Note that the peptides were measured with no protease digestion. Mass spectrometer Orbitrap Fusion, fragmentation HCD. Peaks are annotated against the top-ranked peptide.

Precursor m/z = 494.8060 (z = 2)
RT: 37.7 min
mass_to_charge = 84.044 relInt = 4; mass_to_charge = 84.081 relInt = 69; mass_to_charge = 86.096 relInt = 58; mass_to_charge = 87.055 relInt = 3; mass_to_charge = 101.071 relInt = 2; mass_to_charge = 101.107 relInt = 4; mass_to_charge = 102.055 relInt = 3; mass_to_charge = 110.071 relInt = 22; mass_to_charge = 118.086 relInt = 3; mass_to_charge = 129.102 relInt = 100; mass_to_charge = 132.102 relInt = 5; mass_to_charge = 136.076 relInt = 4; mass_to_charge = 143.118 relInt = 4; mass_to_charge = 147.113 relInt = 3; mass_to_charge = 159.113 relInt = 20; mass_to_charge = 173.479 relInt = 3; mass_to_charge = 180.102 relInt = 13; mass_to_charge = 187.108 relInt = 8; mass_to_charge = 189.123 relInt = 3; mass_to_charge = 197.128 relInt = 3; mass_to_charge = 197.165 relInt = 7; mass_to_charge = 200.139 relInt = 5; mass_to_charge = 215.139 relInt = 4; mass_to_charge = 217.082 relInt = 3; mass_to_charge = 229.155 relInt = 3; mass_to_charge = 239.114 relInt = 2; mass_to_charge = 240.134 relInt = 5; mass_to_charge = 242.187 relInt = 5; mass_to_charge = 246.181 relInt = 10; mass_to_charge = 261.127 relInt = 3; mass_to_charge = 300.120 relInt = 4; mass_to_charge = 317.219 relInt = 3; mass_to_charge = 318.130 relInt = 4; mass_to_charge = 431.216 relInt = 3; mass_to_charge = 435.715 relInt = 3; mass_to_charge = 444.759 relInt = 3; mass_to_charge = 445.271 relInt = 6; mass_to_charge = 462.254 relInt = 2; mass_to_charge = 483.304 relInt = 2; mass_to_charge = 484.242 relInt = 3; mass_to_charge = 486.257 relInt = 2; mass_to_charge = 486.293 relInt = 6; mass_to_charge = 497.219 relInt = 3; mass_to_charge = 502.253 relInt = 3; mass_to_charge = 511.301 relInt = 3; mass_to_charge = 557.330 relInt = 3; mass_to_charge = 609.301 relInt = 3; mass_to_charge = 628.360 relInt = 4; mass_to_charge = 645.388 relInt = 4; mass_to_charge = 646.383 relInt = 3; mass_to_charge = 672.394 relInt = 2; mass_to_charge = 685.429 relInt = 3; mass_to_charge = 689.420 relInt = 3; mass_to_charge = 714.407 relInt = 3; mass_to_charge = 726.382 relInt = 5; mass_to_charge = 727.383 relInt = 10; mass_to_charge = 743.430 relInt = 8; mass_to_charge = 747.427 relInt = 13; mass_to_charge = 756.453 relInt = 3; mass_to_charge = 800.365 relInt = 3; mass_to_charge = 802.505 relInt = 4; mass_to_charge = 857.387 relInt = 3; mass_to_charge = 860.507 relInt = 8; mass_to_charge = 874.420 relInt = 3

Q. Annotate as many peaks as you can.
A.
y(1): 118.086
y(2): 246.181
y(3): 317.219
y(6): 646.383
y(7): 747.427
y(8): 860.507
b(2): 242.187
b(6): 672.394
b(7): 743.430
y(2)-17: 229.155
y(6)-18: 628.360
a(1): 101.107
prec-17^2: 486.293
int. TSE-18: 300.120
int. TSE: 318.130
int. ITSE: 431.216
Imm-E-18: 84.044
Imm-K-17: 84.081
Imm-L/I: 86.096
Imm-E: 102.055

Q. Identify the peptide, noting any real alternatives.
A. KITSELAKV (prob. 0.99)

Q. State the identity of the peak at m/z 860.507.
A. What appears at m/z 860.507 is y(8), namely the last 8 residues (ITSELAKV), charge 1+.

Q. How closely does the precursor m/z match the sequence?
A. With a calculated m/z of 494.8055, the error comes to +1.0 ppm.

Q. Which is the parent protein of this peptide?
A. La-related protein 1B (LARP1B, Q659C4), residues 475 to 483.